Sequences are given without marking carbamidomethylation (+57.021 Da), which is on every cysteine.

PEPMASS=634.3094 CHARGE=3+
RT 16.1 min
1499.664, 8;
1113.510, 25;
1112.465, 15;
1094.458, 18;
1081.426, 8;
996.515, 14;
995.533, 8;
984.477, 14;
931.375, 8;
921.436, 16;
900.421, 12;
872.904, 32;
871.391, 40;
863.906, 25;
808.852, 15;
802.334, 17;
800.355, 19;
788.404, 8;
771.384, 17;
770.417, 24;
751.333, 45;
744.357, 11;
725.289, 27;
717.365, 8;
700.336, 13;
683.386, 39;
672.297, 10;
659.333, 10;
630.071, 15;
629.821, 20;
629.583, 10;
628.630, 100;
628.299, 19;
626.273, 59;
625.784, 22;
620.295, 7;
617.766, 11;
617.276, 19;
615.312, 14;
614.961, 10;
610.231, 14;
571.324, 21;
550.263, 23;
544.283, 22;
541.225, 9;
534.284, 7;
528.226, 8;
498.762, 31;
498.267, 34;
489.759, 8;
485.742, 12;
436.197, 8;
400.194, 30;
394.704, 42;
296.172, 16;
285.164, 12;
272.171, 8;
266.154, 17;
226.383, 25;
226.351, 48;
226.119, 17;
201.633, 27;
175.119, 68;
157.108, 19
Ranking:
1) RQEEEAGALEAGEEARR (very strong)
Formula: C75H125N27O31; Calculated monoisotopic mass: 1899.9035 Da; Intensity explained: 42%; Bonds covered: 12 of 16; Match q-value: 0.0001; From protein: Myosin-14 (MYH14, Q7Z406); Protein's organism: Homo sapiens; Residues whose order the peaks leave open: A6-G7, G12-E13, A15-R16
Labelled peaks: {"157.11": "y1-H2O", "175.12": "y1", "201.63": "y3^2", "266.15": "y4^2", "285.16": "b2", "394.70": "y7^2", "436.20": "b8^2", "615.31": "y12^2", "628.30": "precursor-H2O^3", "628.63": "precursor-NH3^3", "672.30": "b5", "700.34": "y6-NH3", "717.37": "y6", "744.36": "y14^2", "771.38": "y7-NH3", "788.40": "y7", "800.36": "b7", "863.91": "b16^2", "871.39": "b8", "872.90": "y16^2", "900.42": "y8-NH3", "984.48": "b9", "1113.51": "b10", "1499.66": "b14"}

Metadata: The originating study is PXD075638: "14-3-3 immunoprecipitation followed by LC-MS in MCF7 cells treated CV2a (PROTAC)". The material is from Homo sapiens. The sample: strain: MCF7; material: cells; extract: pan-14-3-3 immunoprecipitation. Proteolytic enzyme: trypsin. Which instrument and fragmentation? Orbitrap Exploris 480 and HCD.